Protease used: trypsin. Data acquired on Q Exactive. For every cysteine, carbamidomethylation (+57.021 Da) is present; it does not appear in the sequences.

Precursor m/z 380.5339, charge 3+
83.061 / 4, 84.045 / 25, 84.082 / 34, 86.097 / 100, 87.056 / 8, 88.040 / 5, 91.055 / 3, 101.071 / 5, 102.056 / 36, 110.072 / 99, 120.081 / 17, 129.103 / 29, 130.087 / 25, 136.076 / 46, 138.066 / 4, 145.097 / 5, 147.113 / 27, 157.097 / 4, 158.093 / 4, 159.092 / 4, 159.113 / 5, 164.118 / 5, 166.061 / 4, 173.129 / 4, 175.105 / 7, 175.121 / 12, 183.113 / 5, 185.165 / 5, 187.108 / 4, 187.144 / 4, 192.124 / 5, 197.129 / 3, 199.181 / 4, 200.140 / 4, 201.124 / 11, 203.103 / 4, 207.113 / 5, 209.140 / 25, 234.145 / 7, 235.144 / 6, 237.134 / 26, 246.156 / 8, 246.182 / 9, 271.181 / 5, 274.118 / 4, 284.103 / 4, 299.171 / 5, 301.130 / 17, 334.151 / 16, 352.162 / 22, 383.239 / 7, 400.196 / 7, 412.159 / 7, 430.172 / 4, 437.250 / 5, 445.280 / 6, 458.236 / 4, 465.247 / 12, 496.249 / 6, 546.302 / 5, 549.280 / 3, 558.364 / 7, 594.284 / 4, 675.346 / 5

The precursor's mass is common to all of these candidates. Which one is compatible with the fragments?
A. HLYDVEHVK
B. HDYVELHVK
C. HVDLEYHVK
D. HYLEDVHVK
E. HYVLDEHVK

Candidate C. Series b and y, matched ions: 4 for A, 4 for B, 10 for C, 6 for D and 6 for E.

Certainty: confident
Peaks accounted for:
84.045 E-H2O immonium
84.082 K-NH3 immonium
86.097 L/I immonium
88.040 D immonium
102.056 E immonium
110.072 H immonium
129.103 y1-H2O
130.087 y1-NH3
136.076 Y immonium
147.113 y1
192.124 y3++
209.140 a2
237.134 b2
246.182 y2
301.130 int(YH)
334.151 b3-H2O
352.162 b3
383.239 y3
400.196 int(YHV)
412.159 int(EYH-H2O)
430.172 int(EYH)
437.250 a4
465.247 b4
546.302 y4
594.284 b5
675.346 y5